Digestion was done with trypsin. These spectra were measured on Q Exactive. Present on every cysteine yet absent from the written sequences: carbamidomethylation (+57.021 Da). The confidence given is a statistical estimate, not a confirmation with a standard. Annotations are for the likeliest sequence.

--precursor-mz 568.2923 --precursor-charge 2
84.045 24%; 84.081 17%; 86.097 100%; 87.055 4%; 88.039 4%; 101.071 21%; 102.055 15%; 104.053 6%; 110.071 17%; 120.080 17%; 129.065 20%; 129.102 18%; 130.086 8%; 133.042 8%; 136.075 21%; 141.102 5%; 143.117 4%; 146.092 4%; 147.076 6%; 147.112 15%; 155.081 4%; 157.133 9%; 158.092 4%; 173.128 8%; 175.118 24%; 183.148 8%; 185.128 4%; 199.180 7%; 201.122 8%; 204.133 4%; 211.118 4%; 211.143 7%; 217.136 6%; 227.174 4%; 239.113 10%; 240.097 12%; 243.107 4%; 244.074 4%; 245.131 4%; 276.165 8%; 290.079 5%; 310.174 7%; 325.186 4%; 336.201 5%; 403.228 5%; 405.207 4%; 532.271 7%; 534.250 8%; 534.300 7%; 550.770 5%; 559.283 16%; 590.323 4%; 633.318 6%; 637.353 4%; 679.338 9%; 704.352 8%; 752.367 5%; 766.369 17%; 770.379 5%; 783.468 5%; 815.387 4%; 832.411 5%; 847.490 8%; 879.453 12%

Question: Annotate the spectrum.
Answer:
ion	m/z
y1	175.118
y3	403.228
y4	532.271
y5	679.338
y6	766.369
y7	879.453
y1-NH3	158.092
b2-H2O	239.113
b2-NH3	240.097
a1	101.071
p-H2O++	559.283
immonium E-H2O	84.045
immonium L/I	86.097
immonium D	88.039
immonium E	102.055
immonium F	120.080

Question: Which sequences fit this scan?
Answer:
1. QQLSFEIDR - 0.99

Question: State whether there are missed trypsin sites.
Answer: Count: 0.

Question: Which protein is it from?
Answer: Huntingtin-interacting protein 1-related protein (HIP1R, A0A671UVC0), residues 492 to 500.